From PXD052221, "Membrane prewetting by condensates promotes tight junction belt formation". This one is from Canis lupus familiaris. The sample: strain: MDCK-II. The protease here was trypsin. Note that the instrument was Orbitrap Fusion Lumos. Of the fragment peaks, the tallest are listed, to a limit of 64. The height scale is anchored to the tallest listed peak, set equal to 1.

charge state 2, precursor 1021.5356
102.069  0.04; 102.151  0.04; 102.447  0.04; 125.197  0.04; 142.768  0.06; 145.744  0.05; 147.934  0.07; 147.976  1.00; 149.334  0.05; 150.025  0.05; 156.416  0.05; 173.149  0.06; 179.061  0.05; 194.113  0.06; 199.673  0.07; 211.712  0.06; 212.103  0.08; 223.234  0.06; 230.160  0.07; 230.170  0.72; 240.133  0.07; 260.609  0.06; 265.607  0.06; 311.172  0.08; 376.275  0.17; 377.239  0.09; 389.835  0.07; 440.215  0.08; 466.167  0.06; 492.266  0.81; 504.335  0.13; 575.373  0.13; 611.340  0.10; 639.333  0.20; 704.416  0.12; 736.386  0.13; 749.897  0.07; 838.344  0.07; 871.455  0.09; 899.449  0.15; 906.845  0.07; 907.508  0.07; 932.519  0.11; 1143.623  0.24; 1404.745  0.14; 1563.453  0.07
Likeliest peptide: (tmt)-FDFPYPNVEEAQK(tmt)
Assignment confidence: secure
Molecular formula: C90[13C]8H142N18[15N]2O27
Calculated monoisotopic mass: 2041.0562 Da
Precursor mass error: +0.2 ppm
Explained intensity: 54%
Bond coverage: 10 of 12
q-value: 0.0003
Assigned peaks: 376.275 -> y1, 504.335 -> y2, 575.373 -> y3, 704.416 -> y4, 932.519 -> y6, 1143.623 -> y8, 377.239 -> b1, 492.266 -> b2, 639.333 -> b3, 736.386 -> b4, 899.449 -> b5, 611.340 -> a3, 871.455 -> a5, 311.172 -> int(PNV), 440.215 -> int(PNVE), 230.170 -> intact tag